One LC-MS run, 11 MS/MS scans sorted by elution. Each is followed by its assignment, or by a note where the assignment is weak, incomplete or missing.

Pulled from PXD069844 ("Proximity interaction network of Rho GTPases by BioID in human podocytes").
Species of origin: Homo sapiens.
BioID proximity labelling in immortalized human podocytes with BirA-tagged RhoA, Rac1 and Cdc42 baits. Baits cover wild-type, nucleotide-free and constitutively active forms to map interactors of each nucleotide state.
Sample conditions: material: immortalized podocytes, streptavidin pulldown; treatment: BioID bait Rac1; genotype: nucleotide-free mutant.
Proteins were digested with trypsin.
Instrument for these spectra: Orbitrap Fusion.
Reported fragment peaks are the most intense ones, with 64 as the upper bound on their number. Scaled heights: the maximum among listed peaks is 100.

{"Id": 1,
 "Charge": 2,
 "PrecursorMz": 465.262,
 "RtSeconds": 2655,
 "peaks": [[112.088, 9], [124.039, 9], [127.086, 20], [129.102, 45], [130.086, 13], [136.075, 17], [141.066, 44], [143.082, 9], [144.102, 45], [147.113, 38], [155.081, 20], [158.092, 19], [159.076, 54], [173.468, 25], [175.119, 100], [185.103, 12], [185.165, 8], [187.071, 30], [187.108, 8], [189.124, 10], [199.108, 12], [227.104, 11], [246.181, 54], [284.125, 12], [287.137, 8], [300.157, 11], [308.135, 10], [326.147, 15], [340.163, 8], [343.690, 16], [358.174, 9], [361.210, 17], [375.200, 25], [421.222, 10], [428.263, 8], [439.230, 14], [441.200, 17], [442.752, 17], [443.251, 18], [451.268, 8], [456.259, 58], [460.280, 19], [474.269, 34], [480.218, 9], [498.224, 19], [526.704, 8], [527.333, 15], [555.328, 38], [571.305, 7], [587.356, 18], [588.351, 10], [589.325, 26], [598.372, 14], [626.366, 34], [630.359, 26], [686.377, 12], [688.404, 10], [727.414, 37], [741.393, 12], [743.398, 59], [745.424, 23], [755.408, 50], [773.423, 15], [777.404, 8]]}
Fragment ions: 175.119 = y1 +R, 375.200 = y3 +AE, 474.269 = y4 +V, 587.356 = y5 +L, 688.404 = y6 +T, 745.424 = y7 +G, 185.103 = b1 +[+27.9949]-R, 456.259 = b4 +GTL, 555.328 = b5 +V, 626.366 = b6 +A, 755.408 = b7 +E, 158.092 = y1-NH3, 287.137 = y2-NH3, 358.174 = y3-NH3, 727.414 = y7-H2O, 326.147 = b3-NH3, 439.230 = b4-NH3, 428.263 = a4, 527.333 = a5, 598.372 = a6, 300.157 = internal VAE, 112.088 = R-NH3 immonium
Call: [+27.9949]-RGTLVAER
Estimated confidence: fairly high
Share of listed intensity explained: 40%
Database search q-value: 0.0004
Source protein: Coronin-1B (CORO1B, Q9BR76)
Protein positions: 207-214

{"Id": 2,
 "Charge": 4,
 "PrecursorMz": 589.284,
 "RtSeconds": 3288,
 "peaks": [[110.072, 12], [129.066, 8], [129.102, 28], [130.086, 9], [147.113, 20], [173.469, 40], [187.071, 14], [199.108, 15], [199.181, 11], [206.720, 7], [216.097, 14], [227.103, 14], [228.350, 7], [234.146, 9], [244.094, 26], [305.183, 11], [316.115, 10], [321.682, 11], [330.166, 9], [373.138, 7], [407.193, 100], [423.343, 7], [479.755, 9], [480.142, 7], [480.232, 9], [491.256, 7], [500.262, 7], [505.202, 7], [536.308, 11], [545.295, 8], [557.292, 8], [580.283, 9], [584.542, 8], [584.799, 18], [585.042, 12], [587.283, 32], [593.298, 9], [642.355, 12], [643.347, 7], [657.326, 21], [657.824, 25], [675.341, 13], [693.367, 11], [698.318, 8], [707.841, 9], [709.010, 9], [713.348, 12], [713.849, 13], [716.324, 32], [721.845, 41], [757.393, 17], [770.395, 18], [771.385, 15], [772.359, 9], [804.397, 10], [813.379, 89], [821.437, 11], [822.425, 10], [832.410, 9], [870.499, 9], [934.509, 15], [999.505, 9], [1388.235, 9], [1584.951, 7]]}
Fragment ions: 147.113 = y1 +K, 587.283 = y7, 716.324 = y8 +E, 813.379 = y9 +P, 407.193 = y9²⁺, 129.102 = b2²⁺ +KK, 642.355 = b6, 321.682 = b6²⁺, 757.393 = b7 +D, 999.505 = b9 +LE, 500.262 = b9²⁺, 657.326 = b13²⁺, 721.845 = b14²⁺ +E, 771.385 = b15²⁺ +V, 130.086 = y1-NH3, 698.318 = y8-H2O, 491.256 = b9-H2O²⁺, 129.066 = internal AG, 187.071 = internal AD, 199.108 = internal PE-CO, 216.097 = internal GSA, 227.103 = internal PE, 244.094 = internal GGE, 316.115 = internal EAD, 373.138 = internal GGEE, 657.824 = b13²⁺ isotope
Call: KKGQEADLEAGGEEVPEAN[-17.0265]GSAGK
Estimated confidence: very low

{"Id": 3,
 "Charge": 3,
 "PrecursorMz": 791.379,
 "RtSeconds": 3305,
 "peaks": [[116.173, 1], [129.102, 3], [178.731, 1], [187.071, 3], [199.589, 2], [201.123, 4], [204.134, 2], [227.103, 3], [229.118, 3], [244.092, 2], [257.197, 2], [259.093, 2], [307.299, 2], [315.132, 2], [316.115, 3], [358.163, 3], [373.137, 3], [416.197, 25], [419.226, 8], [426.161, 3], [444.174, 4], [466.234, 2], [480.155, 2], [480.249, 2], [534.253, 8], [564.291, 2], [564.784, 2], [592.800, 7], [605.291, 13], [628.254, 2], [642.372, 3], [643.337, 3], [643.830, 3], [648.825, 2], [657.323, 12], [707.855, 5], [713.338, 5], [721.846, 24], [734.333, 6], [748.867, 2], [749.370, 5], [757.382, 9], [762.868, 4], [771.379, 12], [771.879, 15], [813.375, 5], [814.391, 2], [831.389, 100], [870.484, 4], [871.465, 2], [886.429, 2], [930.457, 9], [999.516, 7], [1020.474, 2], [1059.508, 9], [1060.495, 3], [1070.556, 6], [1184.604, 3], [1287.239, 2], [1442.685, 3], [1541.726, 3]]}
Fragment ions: 204.134 = y2 +GK, 419.226 = y5 +GSA, 534.253 = y6 +N[+0.9840], 605.291 = y7 +A, 734.333 = y8 +E, 831.389 = y9 +P, 416.197 = y9²⁺, 930.457 = y10 +V, 1059.508 = y11 +E, 257.197 = b2 +KK, 129.102 = b2²⁺, 757.382 = b7, 870.484 = b8 +L, 999.516 = b9 +E, 1070.556 = b10 +A, 564.291 = b11²⁺ +G, 1184.604 = b12 +G, 592.800 = b12²⁺, 657.323 = b13²⁺ +E, 1442.685 = b14 +E, 721.846 = b14²⁺, 771.379 = b15²⁺ +V, 813.375 = y9-H2O, 713.338 = b14-NH3²⁺, 762.868 = b15-NH3²⁺, 187.071 = internal AD, 201.123 = internal DL-CO, 227.103 = internal PE, 229.118 = internal DL, 244.092 = internal GGE, 259.093 = internal EE, 315.132 = internal GQE, 316.115 = internal EAD, 358.163 = internal DLE, 373.137 = internal GGEE, 444.174 = internal QEAD, 771.879 = b15²⁺ isotope
Call: KKGQEADLEAGGEEVPEAN[+0.9840]GSAGK
Estimated confidence: high
Share of listed intensity explained: 85%
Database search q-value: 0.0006
Source protein: Cell growth-regulating nucleolar protein (LYAR, Q9NX58)
Protein positions: 224-247

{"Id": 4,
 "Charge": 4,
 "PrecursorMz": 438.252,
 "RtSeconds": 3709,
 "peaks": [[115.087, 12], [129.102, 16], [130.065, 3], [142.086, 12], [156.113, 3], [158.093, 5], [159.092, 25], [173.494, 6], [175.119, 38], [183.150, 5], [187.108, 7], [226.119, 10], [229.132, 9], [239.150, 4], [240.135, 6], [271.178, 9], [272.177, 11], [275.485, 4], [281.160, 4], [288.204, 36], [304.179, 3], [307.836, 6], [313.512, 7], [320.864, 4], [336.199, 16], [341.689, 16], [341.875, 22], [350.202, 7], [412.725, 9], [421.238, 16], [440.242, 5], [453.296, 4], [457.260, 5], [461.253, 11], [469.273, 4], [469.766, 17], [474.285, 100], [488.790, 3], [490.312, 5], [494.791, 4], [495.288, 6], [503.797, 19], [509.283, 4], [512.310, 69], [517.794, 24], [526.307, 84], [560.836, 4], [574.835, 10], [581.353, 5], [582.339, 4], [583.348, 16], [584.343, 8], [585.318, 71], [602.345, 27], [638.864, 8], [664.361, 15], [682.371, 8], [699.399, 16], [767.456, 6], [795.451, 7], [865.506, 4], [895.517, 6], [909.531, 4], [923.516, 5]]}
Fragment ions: 175.119 = y1 +R, 288.204 = y2 +I, 474.285 = y3 +W, 602.345 = y4 +Q, 699.399 = y5 +P, 350.202 = y5²⁺, 909.531 = y7 +PI, 421.238 = b6²⁺, 281.160 = b6³⁺, 469.766 = b7²⁺ +P, 313.512 = b7³⁺, 526.307 = b8²⁺ +I, 574.835 = b9²⁺ +P, 638.864 = b10²⁺ +Q, 158.093 = y1-NH3, 271.178 = y2-NH3, 457.260 = y3-NH3, 229.132 = y3-NH3²⁺, 585.318 = y4-NH3, 682.371 = y5-NH3, 341.689 = y5-NH3²⁺, 795.451 = y6-NH3, 239.150 = b2-H2O, 240.135 = b2-NH3, 412.725 = b6-NH3²⁺, 461.253 = b7-NH3²⁺, 517.794 = b8-NH3²⁺, 226.119 = internal PQ, 159.092 = W immonium
Call: KQK[+58.0055]QNRPIPQWIR
Estimated confidence: medium

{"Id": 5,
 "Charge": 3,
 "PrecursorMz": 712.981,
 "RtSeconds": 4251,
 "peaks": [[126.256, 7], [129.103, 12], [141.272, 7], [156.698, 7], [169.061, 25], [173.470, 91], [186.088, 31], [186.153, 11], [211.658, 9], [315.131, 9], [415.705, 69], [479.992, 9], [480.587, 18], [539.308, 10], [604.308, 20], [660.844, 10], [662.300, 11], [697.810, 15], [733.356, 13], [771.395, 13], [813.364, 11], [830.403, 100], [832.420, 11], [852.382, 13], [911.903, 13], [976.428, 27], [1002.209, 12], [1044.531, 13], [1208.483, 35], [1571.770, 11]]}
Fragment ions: 604.308 = y7, 733.356 = y8 +E, 830.403 = y9 +P, 415.705 = y9²⁺, 662.300 = y14²⁺, 697.810 = y15²⁺ +A, 911.903 = y19²⁺, 976.428 = y20²⁺ +E, 186.088 = b2 +GQ, 315.131 = b3 +E, 1208.483 = b12, 129.103 = y1-H2O, 813.364 = y9-NH3, 169.061 = b2-NH3
Call: GQEADLEAGGEEVPEANGSAGK with a sodium ion in place of a proton (+21.982 Da); the site is not settled
Estimated confidence: low

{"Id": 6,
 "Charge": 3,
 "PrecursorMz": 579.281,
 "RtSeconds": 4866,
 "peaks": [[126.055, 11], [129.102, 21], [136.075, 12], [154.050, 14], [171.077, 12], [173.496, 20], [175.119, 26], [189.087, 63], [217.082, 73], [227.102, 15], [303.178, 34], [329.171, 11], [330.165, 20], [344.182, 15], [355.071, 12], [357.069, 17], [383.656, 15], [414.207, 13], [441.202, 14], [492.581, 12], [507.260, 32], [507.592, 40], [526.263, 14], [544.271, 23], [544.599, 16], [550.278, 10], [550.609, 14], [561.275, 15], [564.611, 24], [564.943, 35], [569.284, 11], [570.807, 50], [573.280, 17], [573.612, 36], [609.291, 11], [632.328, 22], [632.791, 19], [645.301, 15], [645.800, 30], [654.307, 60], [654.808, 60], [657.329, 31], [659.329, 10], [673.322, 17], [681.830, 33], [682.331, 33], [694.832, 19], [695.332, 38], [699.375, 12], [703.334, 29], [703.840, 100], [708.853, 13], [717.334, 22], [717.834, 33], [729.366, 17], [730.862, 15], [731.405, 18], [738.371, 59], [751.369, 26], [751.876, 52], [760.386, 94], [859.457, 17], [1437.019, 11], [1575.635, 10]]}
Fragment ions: none made
Call: unknown

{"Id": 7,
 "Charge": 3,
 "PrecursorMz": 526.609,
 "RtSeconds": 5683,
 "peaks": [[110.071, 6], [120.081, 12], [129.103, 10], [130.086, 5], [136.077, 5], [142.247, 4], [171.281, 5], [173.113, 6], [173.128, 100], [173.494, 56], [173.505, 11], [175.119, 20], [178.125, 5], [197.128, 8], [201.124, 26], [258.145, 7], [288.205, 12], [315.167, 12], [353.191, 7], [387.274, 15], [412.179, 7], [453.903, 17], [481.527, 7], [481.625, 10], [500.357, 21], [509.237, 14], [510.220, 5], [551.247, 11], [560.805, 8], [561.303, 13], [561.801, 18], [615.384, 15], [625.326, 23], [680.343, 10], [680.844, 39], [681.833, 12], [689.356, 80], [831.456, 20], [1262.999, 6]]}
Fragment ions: 175.119 = y1 +R, 288.205 = y2 +I, 387.274 = y3 +V, 500.357 = y4 +L, 615.384 = y5 +D, 831.456 = y7 +SE, 625.326 = y11²⁺, 689.356 = y12²⁺ +Q, 201.124 = b2 +SI, 551.247 = b5 +QE[+21.9819]A, 680.343 = y12-H2O²⁺, 680.844 = y12-NH3²⁺, 173.128 = a2, 197.128 = internal PV
Call: SIQEAPVSEDLVIR plus a sodium ion in place of a proton (+21.982 Da), site not determined
Estimated confidence: fairly high
Source protein: Torsin-1A-interacting protein 1 (TOR1AIP1, Q5JTV8)
Protein positions: 179-192

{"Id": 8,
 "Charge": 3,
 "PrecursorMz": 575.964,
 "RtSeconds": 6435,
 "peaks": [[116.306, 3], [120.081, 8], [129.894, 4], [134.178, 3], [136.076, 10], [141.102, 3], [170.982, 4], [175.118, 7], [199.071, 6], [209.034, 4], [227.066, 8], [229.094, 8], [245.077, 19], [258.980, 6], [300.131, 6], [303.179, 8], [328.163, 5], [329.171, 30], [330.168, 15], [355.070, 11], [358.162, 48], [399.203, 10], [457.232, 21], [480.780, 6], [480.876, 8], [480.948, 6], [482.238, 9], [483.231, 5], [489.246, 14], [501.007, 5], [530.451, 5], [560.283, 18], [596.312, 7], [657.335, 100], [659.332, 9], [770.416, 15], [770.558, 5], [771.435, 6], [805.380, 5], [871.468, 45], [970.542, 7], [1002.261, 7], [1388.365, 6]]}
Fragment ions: 175.118 = y1 +R, 303.179 = y2 +Q, 489.246 = y4 +GE, 560.283 = y5 +A, 657.335 = y6 +P, 329.171 = y6²⁺, 770.416 = y7 +L, 871.468 = y8 +T, 970.542 = y9 +V, 245.077 = b2 +[+27.9949]-SE, 358.162 = b3 +L, 457.232 = b4 +V, 227.066 = b2-H2O, 330.168 = a3, 229.094 = internal NN, 300.131 = internal ANN, 328.163 = internal NNV, 399.203 = internal VANN
Call: [+27.9949]-SELVANNVTLPAGEQR
Estimated confidence: fairly high
Share of listed intensity explained: 72%
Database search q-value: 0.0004
Source protein: Lamina-associated polypeptide 2, isoform alpha (TMPO, P42166)
Protein positions: 18-33

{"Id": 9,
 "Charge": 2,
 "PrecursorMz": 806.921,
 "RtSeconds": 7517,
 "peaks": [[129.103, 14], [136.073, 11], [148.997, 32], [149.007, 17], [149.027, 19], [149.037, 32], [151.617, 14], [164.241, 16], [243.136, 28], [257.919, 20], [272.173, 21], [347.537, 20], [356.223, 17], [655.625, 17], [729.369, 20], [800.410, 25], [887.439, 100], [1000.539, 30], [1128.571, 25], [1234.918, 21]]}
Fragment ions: 272.173 = y2 +PR, 729.369 = y6, 800.410 = y7 +A, 887.439 = y8 +S, 1000.539 = y9 +I, 243.136 = b2 +EL, 356.223 = b3 +L, 1128.571 = b10
Call: ELLEQISAFD[-18.0106]NVPR
Estimated confidence: fairly high
Share of listed intensity explained: 54%
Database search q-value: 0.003
Source protein: Cell growth-regulating nucleolar protein (LYAR, Q9NX58)
Protein positions: 96-109

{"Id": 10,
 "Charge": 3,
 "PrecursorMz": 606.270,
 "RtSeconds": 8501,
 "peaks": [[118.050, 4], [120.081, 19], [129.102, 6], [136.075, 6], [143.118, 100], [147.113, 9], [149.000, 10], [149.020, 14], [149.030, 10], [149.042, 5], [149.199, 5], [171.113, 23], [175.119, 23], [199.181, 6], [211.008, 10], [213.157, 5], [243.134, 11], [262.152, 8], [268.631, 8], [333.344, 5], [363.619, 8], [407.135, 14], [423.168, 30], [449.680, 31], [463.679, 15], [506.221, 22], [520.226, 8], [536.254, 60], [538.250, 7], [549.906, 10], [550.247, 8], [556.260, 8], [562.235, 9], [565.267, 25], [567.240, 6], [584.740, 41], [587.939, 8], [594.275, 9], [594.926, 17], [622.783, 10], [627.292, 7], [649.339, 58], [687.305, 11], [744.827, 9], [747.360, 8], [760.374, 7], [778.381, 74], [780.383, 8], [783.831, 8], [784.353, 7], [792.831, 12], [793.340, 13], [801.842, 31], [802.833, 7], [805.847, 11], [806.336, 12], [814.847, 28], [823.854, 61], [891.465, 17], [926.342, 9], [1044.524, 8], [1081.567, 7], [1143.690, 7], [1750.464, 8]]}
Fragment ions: 175.119 = y1 +R, 262.152 = y2 +S, 423.168 = y3 +C[+58.0055], 536.254 = y4 +I, 268.631 = y4²⁺, 649.339 = y5 +I, 778.381 = y6 +E, 891.465 = y7 +I, 622.783 = y10²⁺ +D[+37.9469]SL, 687.305 = y11²⁺ +E, 744.827 = y12²⁺ +D, 823.854 = y14²⁺ +GT, 171.113 = b2 +GL, 926.342 = b9, 760.374 = y6-H2O, 814.847 = y14-H2O²⁺, 143.118 = a2, 243.134 = internal IE
Call: GLGTDEDSLIEIIC[+58.0055]SR, carrying a calcium ion in place of two protons (+37.947 Da) at an undetermined site
Estimated confidence: fairly high

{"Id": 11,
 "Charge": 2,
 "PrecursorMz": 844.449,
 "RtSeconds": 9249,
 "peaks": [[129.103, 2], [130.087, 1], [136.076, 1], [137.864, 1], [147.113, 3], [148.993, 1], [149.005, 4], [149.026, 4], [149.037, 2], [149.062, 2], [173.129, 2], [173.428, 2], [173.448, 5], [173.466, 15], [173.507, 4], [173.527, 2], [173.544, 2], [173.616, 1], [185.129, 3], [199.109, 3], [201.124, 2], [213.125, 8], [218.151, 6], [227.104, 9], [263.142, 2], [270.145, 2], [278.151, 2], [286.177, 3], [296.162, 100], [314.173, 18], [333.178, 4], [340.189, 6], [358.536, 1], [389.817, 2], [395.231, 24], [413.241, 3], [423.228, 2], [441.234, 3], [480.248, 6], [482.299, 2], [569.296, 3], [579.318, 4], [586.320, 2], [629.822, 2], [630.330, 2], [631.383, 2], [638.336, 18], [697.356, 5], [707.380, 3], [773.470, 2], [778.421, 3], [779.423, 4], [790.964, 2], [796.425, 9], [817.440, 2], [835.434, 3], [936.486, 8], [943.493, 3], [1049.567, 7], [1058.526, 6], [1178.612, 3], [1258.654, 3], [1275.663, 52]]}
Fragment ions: 147.113 = y1 +K, 218.151 = y2 +A, 333.178 = y3 +D, 480.248 = y4 +F, 579.318 = y5 +V, 707.380 = y6 +Q, 835.434 = y7 +Q, 936.486 = y8 +T, 1049.567 = y9 +L, 1178.612 = y10 +E, 1275.663 = y11 +P, 638.336 = y11²⁺, 213.125 = b2 +[+27.9949]-AL, 314.173 = b3 +T, 413.241 = b4 +V, 129.103 = y1-H2O, 130.087 = y1-NH3, 201.124 = y2-NH3, 629.822 = y11-NH3²⁺, 296.162 = b3-H2O, 395.231 = b4-H2O, 185.129 = a2, 286.177 = a3, 199.109 = internal PE-CO, 227.104 = internal PE, 340.189 = internal PEL, 441.234 = internal PELT, 569.296 = internal PELTQ, 697.356 = internal PELTQQ, 630.330 = y11-NH3²⁺ isotope
Call: [+27.9949]-ALTVPELTQQVFDAK
Estimated confidence: fairly high
Share of listed intensity explained: 76%
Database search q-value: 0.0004
Source protein: Tubulin beta chain (TUBB, P07437)
Protein positions: 283-297